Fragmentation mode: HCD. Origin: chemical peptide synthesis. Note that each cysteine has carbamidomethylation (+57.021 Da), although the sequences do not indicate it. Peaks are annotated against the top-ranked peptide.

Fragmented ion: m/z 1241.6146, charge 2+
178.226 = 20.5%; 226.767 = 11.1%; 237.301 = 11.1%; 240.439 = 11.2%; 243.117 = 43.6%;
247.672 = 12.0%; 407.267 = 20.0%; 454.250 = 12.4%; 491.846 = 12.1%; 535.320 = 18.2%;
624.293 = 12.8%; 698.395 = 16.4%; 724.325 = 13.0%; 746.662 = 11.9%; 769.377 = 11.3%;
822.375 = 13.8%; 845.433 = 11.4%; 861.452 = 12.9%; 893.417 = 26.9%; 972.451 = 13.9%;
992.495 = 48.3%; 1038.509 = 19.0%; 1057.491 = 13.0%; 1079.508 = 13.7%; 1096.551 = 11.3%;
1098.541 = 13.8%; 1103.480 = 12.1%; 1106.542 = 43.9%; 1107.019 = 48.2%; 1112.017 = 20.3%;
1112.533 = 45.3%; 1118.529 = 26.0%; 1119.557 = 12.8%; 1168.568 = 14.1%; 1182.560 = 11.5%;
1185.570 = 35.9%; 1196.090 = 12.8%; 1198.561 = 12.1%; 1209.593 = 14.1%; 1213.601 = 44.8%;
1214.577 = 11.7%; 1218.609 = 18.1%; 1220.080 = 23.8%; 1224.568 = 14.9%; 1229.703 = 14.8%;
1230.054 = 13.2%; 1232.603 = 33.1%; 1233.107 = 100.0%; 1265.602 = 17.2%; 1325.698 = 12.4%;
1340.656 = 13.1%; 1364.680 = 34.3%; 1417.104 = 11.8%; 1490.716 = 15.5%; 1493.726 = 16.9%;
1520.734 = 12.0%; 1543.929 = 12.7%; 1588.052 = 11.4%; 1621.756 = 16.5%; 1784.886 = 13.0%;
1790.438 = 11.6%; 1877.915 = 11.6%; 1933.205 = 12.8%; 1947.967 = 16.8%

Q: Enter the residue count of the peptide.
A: Residue count: 20.

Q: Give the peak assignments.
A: 407.267 = y3; 535.320 = y4; 698.395 = y5; 861.452 = y6; 1490.716 = y11; 1107.019 = y18^2; 893.417 = b8; 992.495 = b9; 1265.602 = b11; 1364.680 = b12; 1493.726 = b13; 1621.756 = b14; 1112.017 = b18^2; 1168.568 = b19^2; 1947.967 = y16-H2O; 624.293 = b11-H2O^2; 1232.603 = prec-H2O^2; 1233.107 = prec-NH3^2

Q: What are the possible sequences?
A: RLCSGFTAVSWVEQYYQFLK (confident)

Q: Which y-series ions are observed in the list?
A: y3, y4, y5, y6, y11 and y18.

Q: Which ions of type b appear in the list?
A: b8, b9, b11, b12, b13, b14, b18 and b19.

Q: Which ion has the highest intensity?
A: m/z 1233.107 = prec-NH3^2; the whole peptide after loss of ammonia.

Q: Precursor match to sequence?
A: By calculation the m/z is 1241.6148, which means an error of -0.2 ppm.